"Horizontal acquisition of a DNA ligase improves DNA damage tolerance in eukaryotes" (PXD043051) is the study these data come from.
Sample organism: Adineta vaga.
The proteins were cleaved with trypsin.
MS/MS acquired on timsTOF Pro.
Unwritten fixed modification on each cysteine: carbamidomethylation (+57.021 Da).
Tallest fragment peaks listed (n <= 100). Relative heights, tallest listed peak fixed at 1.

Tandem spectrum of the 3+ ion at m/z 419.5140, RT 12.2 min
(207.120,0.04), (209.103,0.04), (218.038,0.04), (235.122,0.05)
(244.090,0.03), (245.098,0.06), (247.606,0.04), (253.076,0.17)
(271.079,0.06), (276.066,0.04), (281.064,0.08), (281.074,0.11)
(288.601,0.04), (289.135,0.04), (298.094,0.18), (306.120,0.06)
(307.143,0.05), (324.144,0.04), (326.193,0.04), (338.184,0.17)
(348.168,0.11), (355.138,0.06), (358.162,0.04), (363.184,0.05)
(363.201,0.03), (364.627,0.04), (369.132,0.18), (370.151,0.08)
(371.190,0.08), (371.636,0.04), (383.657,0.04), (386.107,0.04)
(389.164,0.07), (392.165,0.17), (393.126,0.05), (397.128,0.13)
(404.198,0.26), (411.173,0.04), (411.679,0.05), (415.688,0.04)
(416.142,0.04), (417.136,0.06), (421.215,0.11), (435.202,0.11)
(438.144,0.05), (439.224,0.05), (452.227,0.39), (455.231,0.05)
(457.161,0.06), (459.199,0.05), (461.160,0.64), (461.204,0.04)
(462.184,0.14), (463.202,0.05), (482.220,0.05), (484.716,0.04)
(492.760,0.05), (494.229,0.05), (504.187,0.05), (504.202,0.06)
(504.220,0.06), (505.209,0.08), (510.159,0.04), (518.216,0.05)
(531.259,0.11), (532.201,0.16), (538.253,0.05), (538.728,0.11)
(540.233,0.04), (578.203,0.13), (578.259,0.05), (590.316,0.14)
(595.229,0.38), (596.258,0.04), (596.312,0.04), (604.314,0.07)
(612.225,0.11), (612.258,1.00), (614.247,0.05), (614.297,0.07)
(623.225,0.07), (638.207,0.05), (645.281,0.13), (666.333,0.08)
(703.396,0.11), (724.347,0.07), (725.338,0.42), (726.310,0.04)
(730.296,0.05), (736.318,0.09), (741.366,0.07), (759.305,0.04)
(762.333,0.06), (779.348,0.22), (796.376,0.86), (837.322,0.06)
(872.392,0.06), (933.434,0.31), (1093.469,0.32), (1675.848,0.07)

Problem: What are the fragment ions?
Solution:
338.184,y2 +YR
452.227,y3 +N
612.258,y4 +C
725.338,y5 +L
796.376,y6 +A
933.434,y7 +H
1093.469,y8 +C
461.160,b3 +YCH
532.201,b4 +A
645.281,b5 +L
435.202,y3-NH3
595.229,y4-NH3
779.348,y6-NH3
538.728,y8-NH3++
504.202,a4
209.103,HA internal
369.132,CHA internal
438.144,CNY internal
482.220,CHAL internal

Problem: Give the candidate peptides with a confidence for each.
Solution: YCHALCNYR
Posterior probability: 99%

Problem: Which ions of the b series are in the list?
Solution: b3, b4 and b5.

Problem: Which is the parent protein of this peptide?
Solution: Sulfotransferase domain-containing protein (EDS130_LOCUS5385, A0A813TNQ3, Adineta ricciae), residues 19 to 27 (other genes whose proteins hold it: 6).

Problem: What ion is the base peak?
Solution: At m/z 612.258 the ion is y4, which denotes the last 4 residues (CNYR), charge 1+.